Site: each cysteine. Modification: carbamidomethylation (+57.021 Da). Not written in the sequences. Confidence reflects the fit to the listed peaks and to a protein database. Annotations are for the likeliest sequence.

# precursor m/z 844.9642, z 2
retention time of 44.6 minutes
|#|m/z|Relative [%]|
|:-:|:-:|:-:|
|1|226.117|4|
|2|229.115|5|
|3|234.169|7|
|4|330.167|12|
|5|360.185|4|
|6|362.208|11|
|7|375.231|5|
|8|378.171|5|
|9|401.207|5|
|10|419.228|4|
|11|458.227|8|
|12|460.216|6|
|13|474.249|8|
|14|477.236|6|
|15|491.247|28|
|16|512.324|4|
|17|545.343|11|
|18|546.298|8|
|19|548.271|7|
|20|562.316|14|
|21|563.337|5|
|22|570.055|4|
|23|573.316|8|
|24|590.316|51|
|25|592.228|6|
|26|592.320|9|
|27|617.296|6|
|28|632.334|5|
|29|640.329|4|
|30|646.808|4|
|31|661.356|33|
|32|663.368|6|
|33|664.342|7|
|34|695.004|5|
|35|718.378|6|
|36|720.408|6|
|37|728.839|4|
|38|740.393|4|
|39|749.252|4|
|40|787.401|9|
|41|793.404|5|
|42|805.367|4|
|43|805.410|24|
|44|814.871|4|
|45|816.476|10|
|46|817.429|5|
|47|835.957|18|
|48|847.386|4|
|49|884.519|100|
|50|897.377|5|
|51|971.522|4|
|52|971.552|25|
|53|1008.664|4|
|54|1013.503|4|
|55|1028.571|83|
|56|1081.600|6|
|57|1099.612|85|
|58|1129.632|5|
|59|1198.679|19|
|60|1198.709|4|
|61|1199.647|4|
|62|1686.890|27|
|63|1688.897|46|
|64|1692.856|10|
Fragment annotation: 375.23 is y(3) +ISR; 545.34 is y(5) +GL; 884.52 is y(8) +PEI; 971.55 is y(9) +S; 1028.57 is y(10) +G; 1099.61 is y(11) +A; 1198.68 is y(12) +V; 362.21 is b(3) +FIT; 491.25 is b(4) +E; 590.32 is b(5) +V; 661.36 is b(6) +A; 718.38 is b(7) +G; 805.41 is b(8) +S; 1081.60 is y(11)-H2O; 787.40 is b(8)-H2O; 1013.50 is b(10)-H2O; 835.96 is p-H2O++; 330.17 is internal TEV
Peptide matches:
1. FITEVAGSPEIGLISR	0.99
Mods: none
Monoisotopic mass: 1687.9145 Da
Error: -0.4 ppm
Cleavages seen: 8 of 15
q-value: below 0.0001
From protein: NADH-quinone oxidoreductase (nuoG, A0A0H3C8S6)
Position in protein: 156-171
Residues the ladder does not order: F1-T3, P9-I11, G12-L13, I14-R16

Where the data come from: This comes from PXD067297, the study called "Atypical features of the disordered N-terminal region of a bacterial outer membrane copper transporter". This one is from Caulobacter vibrioides NA1000. Recorded for this sample: strain: NA1000; medium: PYE. The proteins had been digested by trypsin. The peptides were measured on timsTOF Pro.